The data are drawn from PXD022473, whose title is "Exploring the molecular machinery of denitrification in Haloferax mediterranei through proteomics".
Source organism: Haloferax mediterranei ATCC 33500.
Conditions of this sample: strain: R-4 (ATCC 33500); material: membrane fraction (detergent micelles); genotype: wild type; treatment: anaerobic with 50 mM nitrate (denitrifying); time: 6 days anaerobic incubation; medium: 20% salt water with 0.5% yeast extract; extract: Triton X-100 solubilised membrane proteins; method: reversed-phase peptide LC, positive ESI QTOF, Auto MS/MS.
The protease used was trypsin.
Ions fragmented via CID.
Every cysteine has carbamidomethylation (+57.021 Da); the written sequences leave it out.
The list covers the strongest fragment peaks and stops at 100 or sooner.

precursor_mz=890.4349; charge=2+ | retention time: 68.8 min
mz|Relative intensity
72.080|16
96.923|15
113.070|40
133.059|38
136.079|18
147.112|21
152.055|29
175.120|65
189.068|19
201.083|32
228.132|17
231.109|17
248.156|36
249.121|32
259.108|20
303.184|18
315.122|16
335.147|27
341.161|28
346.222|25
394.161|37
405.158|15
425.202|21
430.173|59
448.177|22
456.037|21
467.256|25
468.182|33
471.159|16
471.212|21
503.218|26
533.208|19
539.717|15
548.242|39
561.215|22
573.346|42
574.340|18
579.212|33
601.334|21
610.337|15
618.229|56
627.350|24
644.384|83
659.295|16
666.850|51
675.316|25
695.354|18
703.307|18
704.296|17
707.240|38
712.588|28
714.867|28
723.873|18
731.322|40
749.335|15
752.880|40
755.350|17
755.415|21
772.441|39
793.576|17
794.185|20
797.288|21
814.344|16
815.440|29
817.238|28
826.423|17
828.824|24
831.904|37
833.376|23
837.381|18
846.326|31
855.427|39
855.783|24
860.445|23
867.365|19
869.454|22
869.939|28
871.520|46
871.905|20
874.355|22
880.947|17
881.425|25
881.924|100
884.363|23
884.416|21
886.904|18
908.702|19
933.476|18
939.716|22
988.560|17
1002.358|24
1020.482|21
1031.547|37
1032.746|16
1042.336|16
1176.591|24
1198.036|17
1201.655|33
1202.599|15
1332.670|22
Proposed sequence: EFGGGMGLCVQANLK[+43.0058]R (prob. 85%)
Modifications: carbamylation on K15; Calculated mass: 1778.8556 Da; Mass error: -0.2 ppm; Bonds covered: 11 of 15; Protein match: proline dehydrogenase (yusM, I3R1E5); Position in protein: 127-142; Residues the ladder does not order: E1-G3, G7-L8, N13-L14
Matched peaks:
| m/z | ion |
|---|---|
| 72.080 | V immonium |
| 175.120 | y1 |
| 249.121 | a2 |
| 259.108 | b2-H2O |
| 346.222 | y2 |
| 430.173 | b5-H2O |
| 448.177 | b5 |
| 561.215 | b6-H2O |
| 573.346 | y4 |
| 579.212 | b6 |
| 601.334 | y10 2+ |
| 618.229 | b7-H2O |
| 627.350 | y5-NH3 |
| 644.384 | y5 |
| 666.850 | y11 2+ |
| 695.354 | y12 2+ |
| 723.873 | y13 2+ |
| 731.322 | b8-H2O |
| 749.335 | b8 |
| 755.415 | y6-NH3 |
| 772.441 | y6 |
| 871.520 | y7 |
| 881.425 | precursor-H2O 2+ |
| 881.924 | precursor-NH3 2+ |
| 1031.547 | y8 |
| 1201.655 | y10 |
| 1332.670 | y11 |